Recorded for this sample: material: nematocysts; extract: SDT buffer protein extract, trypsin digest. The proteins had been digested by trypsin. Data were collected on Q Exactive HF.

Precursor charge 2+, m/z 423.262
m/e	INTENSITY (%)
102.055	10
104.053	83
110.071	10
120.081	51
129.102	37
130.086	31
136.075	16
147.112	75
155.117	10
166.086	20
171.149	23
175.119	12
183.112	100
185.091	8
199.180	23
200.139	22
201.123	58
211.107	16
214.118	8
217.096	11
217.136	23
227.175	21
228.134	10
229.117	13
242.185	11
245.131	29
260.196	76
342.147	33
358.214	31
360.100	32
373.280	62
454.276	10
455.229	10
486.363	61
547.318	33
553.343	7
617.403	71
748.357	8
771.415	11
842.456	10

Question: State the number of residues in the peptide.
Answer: Length: 7 residues.

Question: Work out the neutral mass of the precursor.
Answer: With 1.00728 as the proton mass, (m/z − 1.00728) × 2 = 844.509 Da.

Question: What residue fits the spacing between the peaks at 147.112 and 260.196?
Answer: The observed gap, 113.084, agrees with the residue mass of leucine or isoleucine (L/I), 113.084.

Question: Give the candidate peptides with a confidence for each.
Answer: EVMLLLK - high, 99%

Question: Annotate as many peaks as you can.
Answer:
a1+	102.055
imm M	104.053
y1-H2O+	129.102
y1-NH3+	130.086
y1+	147.112
int. LL-CO	199.180
a2+	201.123
b2-H2O+	211.107
int. ML-CO	217.136
int. LL	227.175
b2+	229.117
y2-H2O+	242.185
int. ML	245.131
y2+	260.196
b3-H2O+	342.147
int. MLL	358.214
y3+	373.280
b4-H2O+	455.229
y4+	486.363
y5+	617.403

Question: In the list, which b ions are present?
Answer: b2.